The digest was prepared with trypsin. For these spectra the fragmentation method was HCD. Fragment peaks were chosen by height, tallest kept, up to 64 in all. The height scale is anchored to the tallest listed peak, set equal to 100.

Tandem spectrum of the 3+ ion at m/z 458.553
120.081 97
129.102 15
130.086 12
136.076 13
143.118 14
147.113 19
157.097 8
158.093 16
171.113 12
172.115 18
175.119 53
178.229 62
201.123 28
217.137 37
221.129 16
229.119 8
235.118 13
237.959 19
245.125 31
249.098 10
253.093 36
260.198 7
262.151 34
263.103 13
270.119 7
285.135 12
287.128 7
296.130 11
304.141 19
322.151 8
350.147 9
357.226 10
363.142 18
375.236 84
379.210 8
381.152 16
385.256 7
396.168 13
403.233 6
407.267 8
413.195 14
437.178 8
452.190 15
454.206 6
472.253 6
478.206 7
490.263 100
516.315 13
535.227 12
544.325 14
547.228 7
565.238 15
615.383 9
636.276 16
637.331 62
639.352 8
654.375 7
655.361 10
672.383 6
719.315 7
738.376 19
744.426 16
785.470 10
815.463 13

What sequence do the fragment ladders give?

With a charge of 3+, the precursor at m/z 458.553 amounts to 1372.637 Da as a neutral molecule.

For the y series, read from the C-terminus and start from water plus a proton (19.018):
y1 175.119: +156.101 = R
y2 262.151: +87.032 = S
y3 375.236: +113.085 = L/I
y4 490.263: +115.027 = D
y5 637.331: +147.068 = F
y6 738.376: +101.045 = T
Delta (MH+ - last y): 635.27 = an open gap

b ions, from the N-terminus, starting at a proton (1.007):
b(n) 322.151: +321.144 = an open gap
b(n) 437.178: +115.027 = D
b(n) 565.238: +128.060 = Q
b(n) 636.276: +71.038 = A

The steps fix <321.144>DQATFDLSR, where a mass stands for residues that they leave open. Read L as L or I.

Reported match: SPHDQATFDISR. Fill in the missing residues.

321.144: SPH, 321.144 by calculation
Its calculated mass is 1372.637 Da, and the precursor gives 1372.637.

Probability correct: 0.99
Fragment matches: 175.119 = y1; 262.151 = y2; 375.236 = y3; 490.263 = y4; 637.331 = y5; 738.376 = y6; 322.151 = b3; 437.178 = b4; 565.238 = b5; 636.276 = b6; 158.093 = y1-NH3; 245.125 = y2-NH3; 357.226 = y3-H2O; 472.253 = y4-H2O; 304.141 = b3-H2O; 547.228 = b5-H2O; 719.315 = b7-H2O; 157.097 = a2; 201.123 = int(IS); 229.119 = int(DI); 235.118 = int(PH); 253.093 = int(HD); 263.103 = int(FD); 350.147 = int(PHD); 381.152 = int(HDQ); 452.190 = int(HDQA); 478.206 = int(PHDQ); 120.081 = imm(F)